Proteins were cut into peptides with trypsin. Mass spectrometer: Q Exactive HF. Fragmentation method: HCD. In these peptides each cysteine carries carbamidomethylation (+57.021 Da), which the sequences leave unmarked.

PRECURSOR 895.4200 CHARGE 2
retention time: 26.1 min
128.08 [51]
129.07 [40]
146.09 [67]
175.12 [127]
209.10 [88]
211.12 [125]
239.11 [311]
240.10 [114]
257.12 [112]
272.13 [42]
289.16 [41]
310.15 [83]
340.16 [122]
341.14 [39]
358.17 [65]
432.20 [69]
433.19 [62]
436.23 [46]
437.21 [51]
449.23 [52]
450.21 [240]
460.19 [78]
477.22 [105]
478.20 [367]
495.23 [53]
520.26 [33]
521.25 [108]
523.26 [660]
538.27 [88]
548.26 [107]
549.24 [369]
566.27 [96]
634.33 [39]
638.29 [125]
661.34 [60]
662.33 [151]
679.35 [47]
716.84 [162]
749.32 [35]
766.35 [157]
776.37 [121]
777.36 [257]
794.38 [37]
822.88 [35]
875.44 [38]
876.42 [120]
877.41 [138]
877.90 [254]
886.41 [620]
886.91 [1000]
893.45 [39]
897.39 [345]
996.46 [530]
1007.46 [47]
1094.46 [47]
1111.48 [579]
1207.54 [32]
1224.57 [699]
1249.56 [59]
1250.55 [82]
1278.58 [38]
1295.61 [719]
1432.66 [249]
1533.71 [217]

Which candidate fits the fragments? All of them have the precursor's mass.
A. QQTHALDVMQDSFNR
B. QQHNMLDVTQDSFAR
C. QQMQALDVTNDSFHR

The answer is A.

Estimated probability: 99%
Marked peaks: y1 175.12; y2 289.16; y3 436.23; y4 523.26; y5 638.29; y6 766.35; y7 897.39; y8 996.46; y9 1111.48; y10 1224.57; y11 1295.61; y12 1432.66; y12^2+ 716.84; y13 1533.71; b2 257.12; b3 358.17; b4 495.23; b5 566.27; b6 679.35; b7 794.38; b8 893.45; y2-17 272.13; y6-17 749.32; y9-17 1094.46; y10-17 1207.54; y11-17 1278.58; y14-17^2+ 822.88; b2-18 239.11; b2-17 240.10; b3-18 340.16; b3-17 341.14; b4-18 477.22; b4-17 478.20; b5-18 548.26; b5-17 549.24; b6-18 661.34; b6-17 662.33; b7-18 776.37; b7-17 777.36; b8-18 875.44; b8-17 876.42; b9-17 1007.46; b11-18 1249.56; b11-17 1250.55; a5 538.27; precursor-18^2+ 886.41; precursor-17^2+ 886.91; int HA 209.10; int THA 310.15; int HALD 437.21